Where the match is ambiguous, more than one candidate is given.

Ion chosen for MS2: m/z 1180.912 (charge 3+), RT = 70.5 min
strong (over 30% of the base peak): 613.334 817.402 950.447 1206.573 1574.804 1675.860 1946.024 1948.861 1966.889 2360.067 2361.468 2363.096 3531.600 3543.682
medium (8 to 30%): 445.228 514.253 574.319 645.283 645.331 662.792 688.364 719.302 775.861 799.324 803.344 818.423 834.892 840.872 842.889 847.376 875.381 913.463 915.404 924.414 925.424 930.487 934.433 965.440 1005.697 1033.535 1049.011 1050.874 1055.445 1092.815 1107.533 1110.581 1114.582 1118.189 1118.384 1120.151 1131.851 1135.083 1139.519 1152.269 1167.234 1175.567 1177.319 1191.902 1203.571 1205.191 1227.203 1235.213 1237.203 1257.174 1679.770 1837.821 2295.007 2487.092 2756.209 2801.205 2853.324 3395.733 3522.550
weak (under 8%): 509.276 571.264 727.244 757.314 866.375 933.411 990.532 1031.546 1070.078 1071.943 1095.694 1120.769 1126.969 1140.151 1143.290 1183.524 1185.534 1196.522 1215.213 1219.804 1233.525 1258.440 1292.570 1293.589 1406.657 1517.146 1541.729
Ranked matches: {"AMTVDREFPEM(ox)NLESVTPMTLTTLEGGNLEAK": 0.90}
Calculated monoisotopic mass: 3539.6834 Da
Explained intensity: 33%
Backbone bonds with an ion: 11 of 31
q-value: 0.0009
Order not fixed by the main ion series: A1-F8, P9-N12, S15-V16, P18-T22, N28-K32
Matched peaks:
  1966.889 b17
  1675.860 y16
  817.402 y8
  950.447 b8
  1948.861 b17-18
  1574.804 y15
  613.334 y6-18
  1679.770 b14
  2853.324 b25
  688.364 y7
  875.381 b15-17^2+
  930.487 y9
  924.414 b16-18^2+
  719.302 b12^2+
  445.228 int TTLE
  775.861 b13^2+
  574.319 y5
  913.463 y9-17
  1114.582 y11-18
  1139.519 b20-18^2+
  645.331 int PMTLTT
  933.411 b16^2+
  1031.546 y10

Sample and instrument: The digest was prepared with trypsin. The mass spectrometer used for acquisition was Q Exactive.